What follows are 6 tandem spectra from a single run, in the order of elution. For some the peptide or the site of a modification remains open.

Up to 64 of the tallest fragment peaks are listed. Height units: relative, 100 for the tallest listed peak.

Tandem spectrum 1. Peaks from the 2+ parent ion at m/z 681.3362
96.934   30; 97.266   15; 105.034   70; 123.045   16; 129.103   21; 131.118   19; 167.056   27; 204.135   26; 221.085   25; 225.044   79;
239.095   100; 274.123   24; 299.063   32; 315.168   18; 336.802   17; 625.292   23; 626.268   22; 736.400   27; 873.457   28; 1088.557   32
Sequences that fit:
  LC(+57.02)SQHFKQEGK, probability 90%
Explained peaks: 204.135 (y2), 736.400 (y6), 873.457 (y7), 1088.557 (y9), 274.123 (b2), 626.268 (b5), 129.103 (y1-18), 315.168 (y3-18)

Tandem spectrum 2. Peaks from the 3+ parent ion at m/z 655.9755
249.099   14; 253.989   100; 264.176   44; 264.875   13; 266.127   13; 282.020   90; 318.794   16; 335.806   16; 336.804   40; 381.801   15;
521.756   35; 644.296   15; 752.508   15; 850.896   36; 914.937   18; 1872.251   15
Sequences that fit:
  HQNSSVVGDGNNDDVPRR, probability 60%
Explained peaks: 264.176 (y4(2+)), 521.756 (y9(2+)), 850.896 (y16(2+)), 914.937 (y17(2+)), 266.127 (b2), 249.099 (b2-17)

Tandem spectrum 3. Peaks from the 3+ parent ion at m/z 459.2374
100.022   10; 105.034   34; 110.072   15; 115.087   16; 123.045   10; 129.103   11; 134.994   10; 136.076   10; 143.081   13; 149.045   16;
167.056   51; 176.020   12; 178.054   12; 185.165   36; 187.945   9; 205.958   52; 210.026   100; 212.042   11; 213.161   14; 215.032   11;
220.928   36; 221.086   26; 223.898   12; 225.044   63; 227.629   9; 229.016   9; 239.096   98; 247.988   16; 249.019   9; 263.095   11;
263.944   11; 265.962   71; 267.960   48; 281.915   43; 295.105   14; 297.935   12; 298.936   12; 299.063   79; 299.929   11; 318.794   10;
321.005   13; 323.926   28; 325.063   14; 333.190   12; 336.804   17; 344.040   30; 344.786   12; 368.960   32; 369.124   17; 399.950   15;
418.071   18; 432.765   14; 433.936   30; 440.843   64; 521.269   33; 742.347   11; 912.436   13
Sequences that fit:
  AAALHDYLSTTGR, probability 65%
Explained peaks: 333.190 (y3), 521.269 (y5), 912.436 (y8), 143.081 (b2), 742.347 (b7), 115.087 (a2), 110.072 (imm. H), 136.076 (imm. Y)

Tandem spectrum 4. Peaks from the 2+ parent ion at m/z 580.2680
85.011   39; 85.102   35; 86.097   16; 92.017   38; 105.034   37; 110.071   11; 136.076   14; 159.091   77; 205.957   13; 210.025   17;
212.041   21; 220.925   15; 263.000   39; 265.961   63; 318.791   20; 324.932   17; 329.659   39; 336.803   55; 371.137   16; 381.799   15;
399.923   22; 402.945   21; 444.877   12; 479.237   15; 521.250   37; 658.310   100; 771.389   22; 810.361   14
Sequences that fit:
  DSWLHSVC(+57.02)R, probability 85%
Explained peaks: 521.250 (y4), 658.310 (y5), 329.659 (y5(2+)), 771.389 (y6), 479.237 (y7(2+)), 371.137 (b3-18), 86.097 (imm. L/I), 110.071 (imm. H), 159.091 (imm. W)

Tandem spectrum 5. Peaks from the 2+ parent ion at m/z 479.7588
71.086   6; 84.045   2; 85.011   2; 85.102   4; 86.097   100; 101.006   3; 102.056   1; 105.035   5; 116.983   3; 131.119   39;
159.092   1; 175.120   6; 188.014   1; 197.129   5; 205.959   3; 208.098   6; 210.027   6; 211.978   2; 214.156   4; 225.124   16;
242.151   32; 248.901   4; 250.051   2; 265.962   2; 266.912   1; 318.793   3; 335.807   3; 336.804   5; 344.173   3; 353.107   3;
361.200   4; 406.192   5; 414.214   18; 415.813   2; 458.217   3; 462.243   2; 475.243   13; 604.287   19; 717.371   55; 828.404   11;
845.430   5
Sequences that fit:
  LQLENWR, probability 99%
Explained peaks: 175.120 (y1), 361.200 (y2), 475.243 (y3), 604.287 (y4), 717.371 (y5), 845.430 (y6), 242.151 (b2), 344.173 (y2-17), 458.217 (y3-17), 828.404 (y6-17), 414.214 (y6-18(2+)), 225.124 (b2-17), 214.156 (a2), 84.045 (imm. E-18), 86.097 (imm. L/I), 102.056 (imm. E), 159.092 (imm. W)

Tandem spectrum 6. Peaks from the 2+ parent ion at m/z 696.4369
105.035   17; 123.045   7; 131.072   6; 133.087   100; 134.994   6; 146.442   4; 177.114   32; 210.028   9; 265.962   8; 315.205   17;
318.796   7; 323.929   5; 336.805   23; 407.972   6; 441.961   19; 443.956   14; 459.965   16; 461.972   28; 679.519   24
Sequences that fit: unidentified

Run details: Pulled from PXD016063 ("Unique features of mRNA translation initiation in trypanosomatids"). The study covers Leishmania tarentolae and Trypanosoma cruzi strain CL Brener. The study determines the cryo-EM structure of the 43S pre-initiation complex from Trypanosoma cruzi and compares features with mammals. Mass spectrometry identified the protein composition of purified initiation complexes, including a kinetoplastid-specific DDX60-like helicase. Proteins precipitated with ammonium acetate in methanol, trypsin digested, analysed by nanoLC-MS/MS on a Q Exactive Plus with EASY-nLC 1000. Protease used: trypsin.